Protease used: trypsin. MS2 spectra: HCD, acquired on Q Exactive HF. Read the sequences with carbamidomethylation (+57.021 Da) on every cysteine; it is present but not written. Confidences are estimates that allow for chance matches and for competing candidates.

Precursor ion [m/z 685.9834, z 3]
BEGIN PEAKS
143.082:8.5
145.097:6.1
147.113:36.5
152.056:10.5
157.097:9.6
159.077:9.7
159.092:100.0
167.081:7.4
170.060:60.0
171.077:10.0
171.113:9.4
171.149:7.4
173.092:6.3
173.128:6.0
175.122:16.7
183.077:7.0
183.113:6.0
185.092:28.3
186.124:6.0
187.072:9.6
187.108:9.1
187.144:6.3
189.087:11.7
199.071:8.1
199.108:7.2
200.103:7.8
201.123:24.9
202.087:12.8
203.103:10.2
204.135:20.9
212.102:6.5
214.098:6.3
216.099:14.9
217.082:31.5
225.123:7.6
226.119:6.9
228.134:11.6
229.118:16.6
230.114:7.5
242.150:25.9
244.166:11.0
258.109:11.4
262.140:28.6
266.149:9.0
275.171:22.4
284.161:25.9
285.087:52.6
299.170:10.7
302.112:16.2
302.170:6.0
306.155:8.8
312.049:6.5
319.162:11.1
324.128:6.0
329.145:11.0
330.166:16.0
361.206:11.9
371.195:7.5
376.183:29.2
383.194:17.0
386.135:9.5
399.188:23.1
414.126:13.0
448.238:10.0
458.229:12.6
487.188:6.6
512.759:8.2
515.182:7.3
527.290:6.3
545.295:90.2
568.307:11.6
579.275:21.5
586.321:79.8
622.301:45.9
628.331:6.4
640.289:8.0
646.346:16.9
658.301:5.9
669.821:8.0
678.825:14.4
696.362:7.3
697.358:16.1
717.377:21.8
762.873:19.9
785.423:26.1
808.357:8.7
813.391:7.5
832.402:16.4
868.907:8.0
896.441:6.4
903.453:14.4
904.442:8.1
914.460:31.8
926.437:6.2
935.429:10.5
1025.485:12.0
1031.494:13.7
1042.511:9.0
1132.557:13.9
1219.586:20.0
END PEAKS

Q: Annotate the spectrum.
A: y1 at 147.113, y2 at 262.140, y3 at 361.206, y4 at 448.238, y5 at 545.295, y6 at 646.346, y7 at 717.377, y8 at 832.402, y9 at 903.453, y11 at 1031.494, y12 at 1132.557, y13 at 1219.586, y14^2 at 678.825, y16^2 at 762.873, y17^2 at 813.391, y19^2 at 935.429, b2 at 302.112, y5-H2O at 527.290, y6-H2O at 628.331, y14-H2O^2 at 669.821, y18-H2O^2 at 868.907, y19-H2O^2 at 926.437, GAA internal at 200.103, TGA-H2O internal at 212.102, TGA internal at 230.114, AAD internal at 258.109, PSV-H2O internal at 266.149, PSV internal at 284.161, PAH internal at 306.155, AADA internal at 329.145, ETPA internal at 399.188, imm W at 159.092

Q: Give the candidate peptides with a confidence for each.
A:
1. WDETPAHSTGAADATPSVDK (prob. 99%)

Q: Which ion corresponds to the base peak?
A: Peak m/z 159.092 -> imm W: the immonium ion of tryptophan.

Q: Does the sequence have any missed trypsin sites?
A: No, none.